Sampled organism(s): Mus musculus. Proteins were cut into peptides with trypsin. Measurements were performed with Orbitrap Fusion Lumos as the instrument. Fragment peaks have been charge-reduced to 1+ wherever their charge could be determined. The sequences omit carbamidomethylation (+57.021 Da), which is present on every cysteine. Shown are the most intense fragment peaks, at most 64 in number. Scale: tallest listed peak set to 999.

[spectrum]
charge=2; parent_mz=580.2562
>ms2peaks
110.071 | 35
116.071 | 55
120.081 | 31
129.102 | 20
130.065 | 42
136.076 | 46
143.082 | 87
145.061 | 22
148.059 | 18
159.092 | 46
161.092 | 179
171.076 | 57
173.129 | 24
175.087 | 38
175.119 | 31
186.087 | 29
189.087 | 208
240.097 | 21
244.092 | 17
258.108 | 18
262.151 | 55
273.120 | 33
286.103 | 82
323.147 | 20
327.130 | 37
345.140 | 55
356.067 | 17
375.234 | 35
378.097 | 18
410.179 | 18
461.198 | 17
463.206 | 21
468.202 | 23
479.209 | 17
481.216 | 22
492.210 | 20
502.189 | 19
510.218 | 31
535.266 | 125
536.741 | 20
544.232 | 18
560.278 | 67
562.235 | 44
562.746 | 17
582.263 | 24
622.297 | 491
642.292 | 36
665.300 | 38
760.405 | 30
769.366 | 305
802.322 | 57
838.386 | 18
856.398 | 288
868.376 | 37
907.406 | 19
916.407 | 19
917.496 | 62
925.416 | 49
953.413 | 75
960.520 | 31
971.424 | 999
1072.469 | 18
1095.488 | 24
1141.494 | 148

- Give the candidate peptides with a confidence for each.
  STS[Formyl]SFSCLSR
Certainty: fairly confident, 90%

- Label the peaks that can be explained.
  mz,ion
120.081,imm. F
161.092,a2
171.076,b2-H2O
175.119,y1
189.087,b2
262.151,y2
286.103,b3-H2O
375.234,y3
535.266,y4
536.741,y9²⁺
622.297,y5
769.366,y6
838.386,y7-H2O
856.398,y7
953.413,y8-H2O
971.424,y8
1072.469,y9

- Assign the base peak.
  Identity of m/z 971.424: y8 - the last 8 residues (SSFSCLSR), charge 1+.

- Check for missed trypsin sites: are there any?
  None present.

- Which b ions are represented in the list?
  b2.